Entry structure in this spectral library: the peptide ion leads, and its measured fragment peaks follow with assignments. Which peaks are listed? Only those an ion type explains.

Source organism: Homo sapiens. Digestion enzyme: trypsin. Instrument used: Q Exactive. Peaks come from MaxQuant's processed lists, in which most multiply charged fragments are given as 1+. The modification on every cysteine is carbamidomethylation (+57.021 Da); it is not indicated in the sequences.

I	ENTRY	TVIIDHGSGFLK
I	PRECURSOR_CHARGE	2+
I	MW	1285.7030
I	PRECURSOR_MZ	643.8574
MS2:
260.196[43] "y2"
314.206[118] "b3"
366.176[36] "internal-IDH"
373.199[20] "y7 2+"
399.295[20] "a4"
423.200[20] "internal-IDHG"
427.292[18] "b4"
464.286[23] "y4"
542.321[32] "b5"
551.320[52] "y5"
608.339[175] "y6"
727.389[39] "y7-H2O"
736.397[33] "b7"
745.398[240] "y7"
842.421[18] "y8-H2O"
860.424[345] "y8"
880.450[39] "b9"
955.499[20] "y9-H2O"
973.505[292] "y9"
999.523[78] "a10"
1027.529[24] "b10"
1068.583[23] "y10-H2O"
1086.593[632] "y10"
1185.657[94] "y11"
1286.709[999] "parent"
//
ID confidence: 0.99